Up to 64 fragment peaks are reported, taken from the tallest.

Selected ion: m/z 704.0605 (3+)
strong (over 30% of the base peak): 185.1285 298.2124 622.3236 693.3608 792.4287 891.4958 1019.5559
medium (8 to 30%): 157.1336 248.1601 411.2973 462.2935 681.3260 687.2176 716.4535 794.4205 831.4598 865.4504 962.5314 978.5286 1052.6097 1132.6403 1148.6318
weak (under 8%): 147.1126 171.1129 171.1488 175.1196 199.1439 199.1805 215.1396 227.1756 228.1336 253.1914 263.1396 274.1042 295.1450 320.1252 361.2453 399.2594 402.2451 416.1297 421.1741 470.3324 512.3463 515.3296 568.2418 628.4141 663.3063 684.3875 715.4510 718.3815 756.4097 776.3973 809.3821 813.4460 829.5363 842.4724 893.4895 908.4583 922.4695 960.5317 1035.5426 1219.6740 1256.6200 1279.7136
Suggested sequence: ALLLTGDFFLGAVVAC(cam)TLTK
Conf.: almost certain
Mods: carbamidomethylation on C16; Chemical formula: C98H160N22O27S; Theoretical neutral mass: 2109.1544 Da; Precursor error: +2.5 ppm; Matched intensity: 79%; Cleavages seen: 17 of 19; Order taken from the database: A1-L2, G6-D7
Annotated peaks:
m/z 147.1126: y1
m/z 157.1336: a2
m/z 171.1129: int. LG
m/z 171.1488: int. VV-CO
m/z 185.1285: b2
m/z 199.1439: int. VV
m/z 199.1805: int. LL-CO
m/z 215.1396: int. LT
m/z 227.1756: int. LL
m/z 228.1336: int. GAV
m/z 248.1601: y2
m/z 274.1042: int. TGD
m/z 295.1450: int. FF
m/z 298.2124: b3
m/z 320.1252: int. GDF
m/z 361.2453: y3
m/z 411.2973: b4
m/z 421.1741: int. TGDF
m/z 462.2935: y4
m/z 512.3463: b5
m/z 622.3236: y5
m/z 684.3875: b7
m/z 693.3608: y6
m/z 792.4287: y7
m/z 813.4460: b8-H2O
m/z 831.4598: b8
m/z 891.4958: y8
m/z 962.5314: y9
m/z 978.5286: b9
m/z 1019.5559: y10
m/z 1132.6403: y11
m/z 1148.6318: b11
m/z 1219.6740: b12
m/z 1279.7136: y12

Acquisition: This sample is of Arabidopsis thaliana origin. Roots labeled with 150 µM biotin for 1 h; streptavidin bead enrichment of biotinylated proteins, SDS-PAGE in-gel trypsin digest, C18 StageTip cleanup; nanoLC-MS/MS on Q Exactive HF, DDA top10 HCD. Proteins were cut into peptides with trypsin. Acquisition instrument: Q Exactive HF. Multiply charged fragments may be listed at their singly charged m/z, since the data were charge-deconvoluted.